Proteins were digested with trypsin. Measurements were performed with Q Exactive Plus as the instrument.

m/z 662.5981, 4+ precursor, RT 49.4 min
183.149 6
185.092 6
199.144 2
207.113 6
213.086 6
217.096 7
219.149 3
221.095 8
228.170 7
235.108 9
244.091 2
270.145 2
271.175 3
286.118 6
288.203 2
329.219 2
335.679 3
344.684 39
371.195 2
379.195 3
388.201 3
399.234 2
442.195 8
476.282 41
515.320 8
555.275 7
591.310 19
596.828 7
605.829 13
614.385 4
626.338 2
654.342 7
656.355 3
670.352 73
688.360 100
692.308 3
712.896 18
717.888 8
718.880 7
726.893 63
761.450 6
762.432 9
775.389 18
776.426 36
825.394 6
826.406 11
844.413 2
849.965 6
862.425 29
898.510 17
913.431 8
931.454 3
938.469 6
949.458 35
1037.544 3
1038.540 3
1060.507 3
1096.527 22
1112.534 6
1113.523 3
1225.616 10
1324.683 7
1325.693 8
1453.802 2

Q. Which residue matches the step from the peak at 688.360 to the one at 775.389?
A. A residue mass of 87.032, that of serine (S), matches the observed gap of 87.029.

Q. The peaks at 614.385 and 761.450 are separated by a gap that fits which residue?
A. The gap comes to 147.065. The residue that fits is phenylalanine (F), residue mass 147.068.

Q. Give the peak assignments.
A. y2 +IR 288.20 | y4 +ST 476.28 | y5 +D 591.31 | y6 +P 688.36 | y6 2+ 344.68 | y7 +S 775.39 | y7 2+ 388.20 | y8 +S 862.43 | y9 +S 949.46 | y10 +F 1096.53 | b2 +KV 228.17 | b3 +T 329.22 | b5 +SV 515.32 | b6 +V 614.39 | b7 +F 761.45 | b8 +H 898.51 | b11 2+ +PSQ 605.83 | b12 2+ +E 670.35 | b13 2+ +L 726.89 | b14 2+ +V 776.43 | b15 2+ +F 849.97 | y2-NH3 271.18 | y6-H2O 2+ 335.68 | y7-H2O 2+ 379.20 | y8-H2O 844.41 | y9-H2O 931.45 | b11-H2O 2+ 596.83 | b13-H2O 2+ 717.89 | int. PS 185.09 | int. VV 199.14 | int. FS-CO 207.11 | int. PD 213.09 | int. FS-H2O 217.10 | int. FS 235.11 | int. PSQE 442.20 | int. PSQEL 555.28 | int. PSQELV 654.34

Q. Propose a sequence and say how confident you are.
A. KVTSVVFHPSQELVFSSSPDSTIR [0.99]

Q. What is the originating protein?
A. Pre-mRNA-processing factor 19 (prpf19.L, A0A8J0U7D6), residues 266 to 289; the same sequence is also encoded elsewhere (other genes: 2).

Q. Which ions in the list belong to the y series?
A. y2, y4, y5, y6, y7, y8, y9 and y10.

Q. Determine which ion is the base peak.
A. The ion at m/z 688.360 is y6, corresponding to the last 6 residues (PDSTIR), charge 1+.